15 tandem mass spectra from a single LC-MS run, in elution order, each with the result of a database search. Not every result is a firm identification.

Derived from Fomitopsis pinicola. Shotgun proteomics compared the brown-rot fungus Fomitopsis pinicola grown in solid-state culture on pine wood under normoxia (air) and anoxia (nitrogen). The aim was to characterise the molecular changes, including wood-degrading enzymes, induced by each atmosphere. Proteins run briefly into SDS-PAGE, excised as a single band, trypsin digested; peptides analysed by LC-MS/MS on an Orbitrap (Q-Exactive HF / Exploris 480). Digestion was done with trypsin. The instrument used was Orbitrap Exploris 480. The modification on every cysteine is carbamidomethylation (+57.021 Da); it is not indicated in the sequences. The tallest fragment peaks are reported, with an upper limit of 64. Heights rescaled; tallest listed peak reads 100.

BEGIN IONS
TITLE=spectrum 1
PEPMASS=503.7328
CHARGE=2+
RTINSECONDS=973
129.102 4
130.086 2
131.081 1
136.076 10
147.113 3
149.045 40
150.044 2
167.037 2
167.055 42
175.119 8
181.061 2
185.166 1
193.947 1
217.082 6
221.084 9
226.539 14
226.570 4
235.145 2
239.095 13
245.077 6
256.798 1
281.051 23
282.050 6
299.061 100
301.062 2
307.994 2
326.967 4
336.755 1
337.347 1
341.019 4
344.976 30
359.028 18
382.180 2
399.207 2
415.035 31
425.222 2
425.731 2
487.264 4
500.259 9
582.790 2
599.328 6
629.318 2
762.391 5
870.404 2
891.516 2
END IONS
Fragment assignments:
- 136.076: imm(Y)
- 175.119: y1
- 217.082: a2
- 245.077: b2
- 382.180: y3-NH3
- 399.207: y3
- 500.259: y4
- 599.328: y5
- 762.391: y6
Suggested sequence: DEYVTHSR
ID confidence: probable
Cleavages seen: 5 of 7
Source protein: S-(hydroxymethyl)glutathione dehydrogenase (FOMPIDRAFT_1022702, S8EE42)
Location: 346-353
Precursor neutral mass: 1005.451 Da

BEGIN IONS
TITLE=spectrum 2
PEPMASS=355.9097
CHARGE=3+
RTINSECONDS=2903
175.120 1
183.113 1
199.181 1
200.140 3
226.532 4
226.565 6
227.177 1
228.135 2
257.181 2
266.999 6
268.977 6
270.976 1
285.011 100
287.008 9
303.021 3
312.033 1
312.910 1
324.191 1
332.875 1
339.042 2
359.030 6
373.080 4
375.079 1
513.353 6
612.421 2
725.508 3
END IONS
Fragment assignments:
- 175.120: y1
- 200.140: a2
- 228.135: b2
- 257.181: y4++
- 324.191: b3-NH3
- 513.353: y4
- 612.421: y5
- 725.508: y6
Suggested sequence: LNILVPIKR
ID confidence: probable
Cleavages seen: 5 of 8
Source protein: Probable electron transfer flavoprotein subunit beta (FOMPIDRAFT_161351, S8EAK0)
Location: 9-17
Precursor neutral mass: 1064.707 Da

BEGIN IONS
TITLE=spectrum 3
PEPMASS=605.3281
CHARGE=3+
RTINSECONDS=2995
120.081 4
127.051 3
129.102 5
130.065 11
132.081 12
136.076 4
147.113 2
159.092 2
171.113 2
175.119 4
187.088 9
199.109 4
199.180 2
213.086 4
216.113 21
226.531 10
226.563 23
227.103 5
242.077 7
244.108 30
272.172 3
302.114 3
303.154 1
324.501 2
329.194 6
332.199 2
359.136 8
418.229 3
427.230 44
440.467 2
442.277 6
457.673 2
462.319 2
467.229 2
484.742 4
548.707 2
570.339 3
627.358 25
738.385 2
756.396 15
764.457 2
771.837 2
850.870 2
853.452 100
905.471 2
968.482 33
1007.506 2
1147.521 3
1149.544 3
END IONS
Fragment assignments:
- 159.092: imm(W)
- 171.113: LG internal
- 175.119: y1
- 199.109: PE-CO internal
- 213.086: DP internal
- 216.113: GW-CO internal
- 227.103: PE internal
- 244.108: GW internal
- 272.172: y2
- 302.114: WD internal
- 329.194: y3
- 359.136: GWD internal
- 418.229: y8-H2O++
- 427.230: y8++
- 442.277: y4
- 484.742: y9++
- 570.339: y5
- 627.358: y6
- 738.385: y7-H2O
- 756.396: y7
- 853.452: y8
- 968.482: y9
Suggested sequence: VKIMKGWDPEGQLGPR picked at isotope +3
ID confidence: confident
Cleavages seen: 9 of 15
Precursor neutral mass: 1812.962 Da (M+3 peak)

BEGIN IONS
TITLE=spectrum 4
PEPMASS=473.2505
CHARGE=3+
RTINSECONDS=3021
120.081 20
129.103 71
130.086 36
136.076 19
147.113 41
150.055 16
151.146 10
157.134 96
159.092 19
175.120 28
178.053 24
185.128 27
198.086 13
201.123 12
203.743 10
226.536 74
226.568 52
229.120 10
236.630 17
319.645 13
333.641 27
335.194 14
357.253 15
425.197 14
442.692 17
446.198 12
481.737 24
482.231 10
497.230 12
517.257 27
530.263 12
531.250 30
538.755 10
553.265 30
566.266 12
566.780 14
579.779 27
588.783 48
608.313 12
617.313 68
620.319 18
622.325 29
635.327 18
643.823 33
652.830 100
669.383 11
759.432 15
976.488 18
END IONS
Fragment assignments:
- 129.103: y1-H2O
- 130.086: y1-NH3
- 147.113: y1
- 157.134: a2
- 185.128: b2
- 357.253: y3
- 608.313: y13-H2O++
- 617.313: y13++
- 643.823: y14-H2O++
- 652.830: y14++
- 976.488: y10
Suggested sequence: IASGIGEAPGVAPLK with a calcium ion in place of two protons (+37.947 Da) (unlocalised)
ID confidence: possible
Precursor neutral mass: 1416.730 Da

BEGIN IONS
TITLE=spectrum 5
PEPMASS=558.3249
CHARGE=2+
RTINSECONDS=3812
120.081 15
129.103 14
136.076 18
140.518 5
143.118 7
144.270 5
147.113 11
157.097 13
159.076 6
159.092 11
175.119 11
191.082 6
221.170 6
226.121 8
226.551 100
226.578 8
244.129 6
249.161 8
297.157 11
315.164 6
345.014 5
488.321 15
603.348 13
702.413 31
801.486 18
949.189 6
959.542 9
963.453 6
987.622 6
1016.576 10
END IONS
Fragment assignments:
- 129.103: a2
- 157.097: b2
- 226.121: b3-H2O
- 244.129: b3
- 297.157: b4-H2O
- 315.164: b4
- 488.321: y4
- 603.348: y5
- 702.413: y6
- 801.486: y7
- 959.542: y9
- 1016.576: y10
Suggested sequence: VGSAVVDSLRL
ID confidence: confident
Cleavages seen: 7 of 10
Precursor neutral mass: 1114.635 Da

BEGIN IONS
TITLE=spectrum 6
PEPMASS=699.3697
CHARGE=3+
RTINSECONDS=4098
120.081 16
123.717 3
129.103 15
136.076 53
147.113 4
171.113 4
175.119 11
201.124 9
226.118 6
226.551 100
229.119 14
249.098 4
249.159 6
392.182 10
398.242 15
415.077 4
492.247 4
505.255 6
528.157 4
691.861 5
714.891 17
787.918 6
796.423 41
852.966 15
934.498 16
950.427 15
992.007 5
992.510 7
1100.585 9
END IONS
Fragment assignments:
- 136.076: imm(Y)
- 171.113: AV internal
- 175.119: y1
- 201.124: a2
- 229.119: b2
- 392.182: b3
- 398.242: AVNL internal
- 505.255: y5
- 714.891: y14++
- 787.918: b14-NH3++
- 796.423: b14++
- 852.966: y16++
- 934.498: y17++
- 992.007: y18++
- 992.510: y18++ 13C
- 1100.585: y11
Suggested sequence: LN(+0.98)YLYTARPTAVNLGAAMR
ID confidence: probable
Cleavages seen: 7 of 18
Source protein: Methylthioribose-1-phosphate isomerase (MRI1, S8DYY0)
Location: 90-108
Precursor neutral mass: 2095.087 Da

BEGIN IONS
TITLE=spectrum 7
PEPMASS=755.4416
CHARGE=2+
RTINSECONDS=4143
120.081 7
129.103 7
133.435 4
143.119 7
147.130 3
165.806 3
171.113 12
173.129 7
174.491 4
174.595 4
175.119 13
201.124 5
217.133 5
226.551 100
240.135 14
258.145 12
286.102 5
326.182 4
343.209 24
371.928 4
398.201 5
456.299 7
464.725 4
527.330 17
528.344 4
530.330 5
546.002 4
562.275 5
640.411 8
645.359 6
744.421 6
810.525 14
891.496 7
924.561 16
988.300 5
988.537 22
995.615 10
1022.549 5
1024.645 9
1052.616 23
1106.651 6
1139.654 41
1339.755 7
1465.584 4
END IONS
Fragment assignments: none made
Suggested sequence: unidentified
Precursor neutral mass: 1508.869 Da

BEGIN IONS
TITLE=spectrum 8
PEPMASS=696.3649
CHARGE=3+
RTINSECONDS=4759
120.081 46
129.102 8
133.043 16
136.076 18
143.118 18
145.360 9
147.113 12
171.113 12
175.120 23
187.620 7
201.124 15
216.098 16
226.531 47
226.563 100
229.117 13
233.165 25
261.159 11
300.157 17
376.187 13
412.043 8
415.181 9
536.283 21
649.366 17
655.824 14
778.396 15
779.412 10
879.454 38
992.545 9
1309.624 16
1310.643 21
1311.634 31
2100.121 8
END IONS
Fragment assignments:
- 120.081: imm(F)
- 133.043: imm(C(cam))
- 143.118: a2
- 171.113: b2
- 175.120: y1
- 536.283: y4
- 649.366: y5
- 778.396: y6
- 879.454: y7
- 992.545: y8
Suggested sequence: AVVAHQLTNCLTEIFVDR picked at isotope +1
ID confidence: probable
Cleavages seen: 7 of 17
Source protein: amidase (FOMPIDRAFT_1133016, S8DR45)
Location: 87-104
Precursor neutral mass: 2086.073 Da (M+1 peak)

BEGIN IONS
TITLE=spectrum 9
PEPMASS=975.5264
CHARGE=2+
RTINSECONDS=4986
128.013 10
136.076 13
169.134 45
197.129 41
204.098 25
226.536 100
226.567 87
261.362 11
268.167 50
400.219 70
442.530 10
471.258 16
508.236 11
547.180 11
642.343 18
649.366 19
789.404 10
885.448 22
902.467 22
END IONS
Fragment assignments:
- 136.076: imm(Y)
- 204.098: y2
- 268.167: APV internal
- 400.219: y4
- 471.258: y5
- 789.404: b7
- 885.448: b8-NH3
- 902.467: b8
Suggested sequence: LGVNYNQLPVNAPVAPVAN
ID confidence: probable
Cleavages seen: 5 of 18
Source protein: Catalase (FOMPIDRAFT_1147363, S8E811)
Location: 354-372
Precursor neutral mass: 1949.038 Da

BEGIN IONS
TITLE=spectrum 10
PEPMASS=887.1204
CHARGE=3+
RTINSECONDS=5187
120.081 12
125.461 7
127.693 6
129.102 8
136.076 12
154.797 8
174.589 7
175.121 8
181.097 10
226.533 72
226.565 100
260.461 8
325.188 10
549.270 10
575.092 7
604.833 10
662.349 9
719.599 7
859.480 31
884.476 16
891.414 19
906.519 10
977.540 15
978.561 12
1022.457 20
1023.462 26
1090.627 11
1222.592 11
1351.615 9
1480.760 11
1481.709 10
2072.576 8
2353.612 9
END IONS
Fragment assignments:
- 175.121: y1
- 325.188: PLN internal
- 549.270: y5
- 604.833: b12++
- 662.349: y6
- 884.476: b9
- 891.414: y8
- 1022.457: y9
- 1023.462: y9 13C
- 1222.592: y11
- 1351.615: y12
Suggested sequence: KVLSANAEAPLNVESIMNDIDATSR picked at isotope +1
ID confidence: probable
Cleavages seen: 9 of 24
Source protein: Heat shock protein 70 (FOMPIDRAFT_1025113, S8DVH0)
Location: 274-298
Precursor neutral mass: 2658.339 Da (M+1 peak)

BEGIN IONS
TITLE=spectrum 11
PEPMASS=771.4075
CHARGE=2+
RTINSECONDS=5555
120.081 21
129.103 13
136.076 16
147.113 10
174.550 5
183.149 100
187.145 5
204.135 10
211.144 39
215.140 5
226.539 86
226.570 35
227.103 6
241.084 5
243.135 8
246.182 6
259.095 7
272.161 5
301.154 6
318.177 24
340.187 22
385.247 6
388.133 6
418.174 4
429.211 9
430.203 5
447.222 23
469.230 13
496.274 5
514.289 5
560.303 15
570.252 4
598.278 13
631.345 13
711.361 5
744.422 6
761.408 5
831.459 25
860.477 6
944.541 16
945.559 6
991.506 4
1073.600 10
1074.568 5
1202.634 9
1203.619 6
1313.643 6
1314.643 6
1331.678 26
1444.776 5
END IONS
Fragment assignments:
- 129.103: y1-H2O
- 147.113: y1
- 183.149: a2
- 204.135: y2
- 211.144: b2
- 215.140: IE-CO internal
- 241.084: EE-H2O internal
- 243.135: IE internal
- 259.095: EE internal
- 272.161: SLA internal
- 301.154: y3-NH3
- 318.177: y3
- 340.187: b3
- 385.247: LSLA internal
- 388.133: EEE internal
- 429.211: y4-H2O
- 447.222: y4
- 469.230: b4
- 560.303: y5
- 598.278: b5
- 631.345: y6
- 711.361: b6
- 744.422: y7
- 831.459: y8
- 944.541: y9
- 1073.600: y10
- 1202.634: y11
- 1313.643: y12-H2O
- 1314.643: y12-NH3
- 1331.678: y12
- 1444.776: y13
Suggested sequence: PIEEELSLAIENGK
ID confidence: confident
Cleavages seen: 13 of 13
Source protein: Elongation factor 2 (FOMPIDRAFT_1023239, S8E972)
Location: 592-605
Precursor neutral mass: 1540.800 Da

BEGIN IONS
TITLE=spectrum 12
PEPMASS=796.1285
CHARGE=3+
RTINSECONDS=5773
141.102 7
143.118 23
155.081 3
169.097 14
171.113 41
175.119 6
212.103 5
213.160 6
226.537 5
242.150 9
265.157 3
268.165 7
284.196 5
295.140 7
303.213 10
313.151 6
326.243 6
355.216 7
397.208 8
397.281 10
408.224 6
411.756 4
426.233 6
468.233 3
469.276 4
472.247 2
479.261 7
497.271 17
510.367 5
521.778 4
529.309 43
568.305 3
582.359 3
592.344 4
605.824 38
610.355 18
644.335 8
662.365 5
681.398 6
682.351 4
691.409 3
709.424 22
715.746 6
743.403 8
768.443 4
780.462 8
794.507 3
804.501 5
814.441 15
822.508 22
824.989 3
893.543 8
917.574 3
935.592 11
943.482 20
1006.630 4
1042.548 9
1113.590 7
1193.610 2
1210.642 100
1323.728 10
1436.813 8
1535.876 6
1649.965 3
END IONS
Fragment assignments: none made
Suggested sequence: unknown
Precursor neutral mass: 2385.364 Da

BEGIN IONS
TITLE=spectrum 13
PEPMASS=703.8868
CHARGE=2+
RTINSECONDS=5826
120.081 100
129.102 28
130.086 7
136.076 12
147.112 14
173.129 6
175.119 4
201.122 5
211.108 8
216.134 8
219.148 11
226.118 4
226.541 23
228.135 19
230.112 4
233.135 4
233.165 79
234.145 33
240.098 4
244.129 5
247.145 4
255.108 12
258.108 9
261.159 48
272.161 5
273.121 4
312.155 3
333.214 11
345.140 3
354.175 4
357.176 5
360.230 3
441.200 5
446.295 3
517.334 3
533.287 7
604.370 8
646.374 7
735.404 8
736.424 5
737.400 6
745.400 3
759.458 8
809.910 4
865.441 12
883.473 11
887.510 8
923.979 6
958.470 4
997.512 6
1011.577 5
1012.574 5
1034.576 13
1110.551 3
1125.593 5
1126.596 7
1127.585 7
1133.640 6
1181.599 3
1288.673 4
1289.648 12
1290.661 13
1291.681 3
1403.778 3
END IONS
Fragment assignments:
- 120.081: imm(F)
- 175.119: y1
- 255.108: b3-H2O
- 273.121: b3
- 354.175: b4-H2O
- 533.287: y5
- 646.374: y6
- 759.458: y7
- 887.510: y8
- 1034.576: y9
- 1133.640: y10
Suggested sequence: NGTVFQLLGIMGR picked at isotope +1
ID confidence: probable
Cleavages seen: 7 of 12
Source protein: Enhancer of mRNA-decapping protein 4 WD40 repeat region domain-containing protein (FOMPIDRAFT_1026825, S8ESN7)
Location: 668-680
Precursor neutral mass: 1405.759 Da (M+1 peak)

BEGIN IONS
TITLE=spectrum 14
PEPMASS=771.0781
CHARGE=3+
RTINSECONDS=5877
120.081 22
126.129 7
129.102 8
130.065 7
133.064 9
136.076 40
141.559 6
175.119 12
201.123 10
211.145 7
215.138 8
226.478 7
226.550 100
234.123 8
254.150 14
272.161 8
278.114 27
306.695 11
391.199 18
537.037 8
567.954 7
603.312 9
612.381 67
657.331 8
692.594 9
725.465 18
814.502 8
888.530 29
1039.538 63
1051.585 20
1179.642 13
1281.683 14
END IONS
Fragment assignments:
- 136.076: imm(Y)
- 175.119: y1
- 201.123: b2
- 211.145: IP internal
- 254.150: b3-H2O
- 272.161: b3
- 306.695: y5++
- 612.381: y5
- 725.465: y6
- 888.530: y7
- 1051.585: y8
- 1179.642: y9
Suggested sequence: ISAVMSTAQIEQYYIPLLNR picked at isotope +1
ID confidence: probable
Cleavages seen: 8 of 19
Source protein: ARM repeat-containing protein (FOMPIDRAFT_1021981, S8FSW9)
Location: 116-135
Precursor neutral mass: 2310.212 Da (M+1 peak)

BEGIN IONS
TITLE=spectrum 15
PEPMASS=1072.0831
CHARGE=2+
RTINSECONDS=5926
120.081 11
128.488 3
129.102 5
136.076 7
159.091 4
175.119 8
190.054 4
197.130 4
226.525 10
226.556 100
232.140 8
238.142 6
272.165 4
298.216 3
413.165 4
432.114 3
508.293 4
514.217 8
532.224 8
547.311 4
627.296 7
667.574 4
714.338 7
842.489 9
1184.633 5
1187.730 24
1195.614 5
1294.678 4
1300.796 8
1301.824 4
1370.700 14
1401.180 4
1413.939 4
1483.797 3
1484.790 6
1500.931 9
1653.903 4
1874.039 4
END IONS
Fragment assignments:
- 120.081: imm(F)
- 175.119: y1
- 232.140: y2
- 272.165: b3
- 547.311: y5
- 842.489: y8
- 1184.633: y12
- 1370.700: y14
- 1483.797: y15
- 1484.790: y15 13C
- 1653.903: y17
Suggested sequence: SALAFGLLGEGN(+0.98)GIPVVAMLGR
ID confidence: likely
Precursor neutral mass: 2142.152 Da